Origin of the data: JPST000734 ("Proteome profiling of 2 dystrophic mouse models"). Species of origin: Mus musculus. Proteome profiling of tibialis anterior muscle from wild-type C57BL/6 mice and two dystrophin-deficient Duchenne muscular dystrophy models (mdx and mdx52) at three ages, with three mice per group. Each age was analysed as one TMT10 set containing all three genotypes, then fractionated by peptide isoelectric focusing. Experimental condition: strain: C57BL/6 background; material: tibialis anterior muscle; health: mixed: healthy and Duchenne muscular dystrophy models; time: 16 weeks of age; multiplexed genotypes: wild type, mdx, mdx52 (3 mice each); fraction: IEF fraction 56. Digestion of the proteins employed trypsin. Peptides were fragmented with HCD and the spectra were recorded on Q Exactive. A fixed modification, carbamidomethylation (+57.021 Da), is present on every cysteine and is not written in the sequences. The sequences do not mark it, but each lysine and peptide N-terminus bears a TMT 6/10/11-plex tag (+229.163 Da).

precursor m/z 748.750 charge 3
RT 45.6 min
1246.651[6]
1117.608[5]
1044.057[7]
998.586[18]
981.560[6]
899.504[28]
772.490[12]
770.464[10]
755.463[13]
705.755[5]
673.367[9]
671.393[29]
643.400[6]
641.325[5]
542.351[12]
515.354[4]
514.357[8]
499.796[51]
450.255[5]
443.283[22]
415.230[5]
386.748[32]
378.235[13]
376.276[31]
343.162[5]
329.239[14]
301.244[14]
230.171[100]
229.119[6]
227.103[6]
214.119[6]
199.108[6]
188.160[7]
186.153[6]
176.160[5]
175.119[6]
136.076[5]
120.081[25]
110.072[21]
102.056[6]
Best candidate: VNVEVEFAEPEPE[Methyl]RK
Match confidence: 85%
Close rivals: other (confidence 15%)
Modified residues: methylation on E13; Monoisotopic mass: 2243.2203 Da; Bond coverage: 10 of 14; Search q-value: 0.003
Interpreted peaks:
102.06	E immonium
120.08	F immonium
199.11	internal EP-CO
214.12	internal NV
227.10	internal EP
229.12	internal VE
230.17	intact tag
301.24	a1
329.24	b1
343.16	internal NVE
376.28	y1
378.24	y4-NH3(2+)
386.75	y4(2+)
443.28	b2
499.80	y6(2+)
514.36	a3
515.35	y2-NH3
542.35	b3
643.40	a4
671.39	b4
673.37	y9(2+)
755.46	y4-NH3
770.46	b5
772.49	y4
899.50	b6
981.56	y6-NH3
998.59	y6
1117.61	b8
1246.65	b9